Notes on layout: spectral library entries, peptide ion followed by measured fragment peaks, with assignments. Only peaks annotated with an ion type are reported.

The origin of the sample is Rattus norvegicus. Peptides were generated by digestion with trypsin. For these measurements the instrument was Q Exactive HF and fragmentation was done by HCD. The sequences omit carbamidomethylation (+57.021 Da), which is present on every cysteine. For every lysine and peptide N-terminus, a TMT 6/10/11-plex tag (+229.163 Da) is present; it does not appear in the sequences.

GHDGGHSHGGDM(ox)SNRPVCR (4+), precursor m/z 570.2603
110.07 100 imm(H)
175.12 23 y1
225.10 27 int(HS)
230.17 15 intact tag
339.14 13 int(GGHS)
395.69 18 b6 2+
439.21 18 b7 2+
486.25 45 y8-CH4SO 2+
518.24 11 y8 2+
531.27 36 y4
539.27 68 b3
554.26 44 precursor-CH4SO 4+
554.51 31 precursor-CH4SO 4+ isotope
565.76 11 precursor-H2O 4+
596.30 12 b4
600.78 68 y11-CH4SO 2+
622.27 20 b11 2+
632.78 36 y11 2+
653.32 47 b5
669.31 38 y12-CH4SO 2+
701.31 20 y12 2+
712.83 33 y13-CH4SO 2+
713.33 35 y13-CH4SO 2+ isotope
744.82 21 y13 2+
762.39 16 a6
790.38 23 b6
877.41 11 b7
Confidence: 0.99